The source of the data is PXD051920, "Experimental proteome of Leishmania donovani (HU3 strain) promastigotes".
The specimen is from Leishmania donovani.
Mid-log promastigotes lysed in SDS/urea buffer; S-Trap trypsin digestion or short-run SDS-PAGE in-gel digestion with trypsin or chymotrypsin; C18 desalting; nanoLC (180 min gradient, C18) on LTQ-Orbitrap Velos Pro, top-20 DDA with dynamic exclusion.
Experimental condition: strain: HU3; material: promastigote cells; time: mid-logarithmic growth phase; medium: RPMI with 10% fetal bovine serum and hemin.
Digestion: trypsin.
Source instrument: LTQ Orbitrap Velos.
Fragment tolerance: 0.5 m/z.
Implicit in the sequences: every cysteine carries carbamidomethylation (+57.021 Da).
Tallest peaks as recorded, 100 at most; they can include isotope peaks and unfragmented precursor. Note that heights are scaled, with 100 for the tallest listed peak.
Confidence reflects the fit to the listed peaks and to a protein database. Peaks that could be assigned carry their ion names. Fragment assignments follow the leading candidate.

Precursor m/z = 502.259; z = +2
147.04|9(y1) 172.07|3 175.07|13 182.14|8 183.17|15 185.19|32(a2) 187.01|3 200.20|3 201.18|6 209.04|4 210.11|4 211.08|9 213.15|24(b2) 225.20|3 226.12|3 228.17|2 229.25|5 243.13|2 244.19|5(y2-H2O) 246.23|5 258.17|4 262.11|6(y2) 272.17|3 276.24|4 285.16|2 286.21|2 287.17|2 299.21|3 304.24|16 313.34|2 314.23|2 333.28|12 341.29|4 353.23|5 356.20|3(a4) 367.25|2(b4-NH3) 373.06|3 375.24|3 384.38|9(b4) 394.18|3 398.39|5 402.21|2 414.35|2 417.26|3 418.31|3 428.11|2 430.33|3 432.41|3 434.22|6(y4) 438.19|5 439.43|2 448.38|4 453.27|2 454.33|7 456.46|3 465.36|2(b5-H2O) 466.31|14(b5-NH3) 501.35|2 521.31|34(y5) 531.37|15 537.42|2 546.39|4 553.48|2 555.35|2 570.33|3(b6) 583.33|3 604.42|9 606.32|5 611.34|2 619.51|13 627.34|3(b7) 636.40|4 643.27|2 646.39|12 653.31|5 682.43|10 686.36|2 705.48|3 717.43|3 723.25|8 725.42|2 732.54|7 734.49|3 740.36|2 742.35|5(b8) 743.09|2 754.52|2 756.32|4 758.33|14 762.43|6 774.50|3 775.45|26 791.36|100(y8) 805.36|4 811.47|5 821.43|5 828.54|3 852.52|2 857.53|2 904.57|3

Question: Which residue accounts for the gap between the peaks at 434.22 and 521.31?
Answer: Observed difference: 87.09. Matching residue: serine (S). Residue mass: 87.03.

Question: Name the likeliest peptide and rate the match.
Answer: VLGNVSGDDK
Estimated confidence: very high

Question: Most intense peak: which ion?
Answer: m/z 791.36 is y8: the last 8 residues (GNVSGDDK), charge 1+.

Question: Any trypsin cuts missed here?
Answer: No missed cleavages.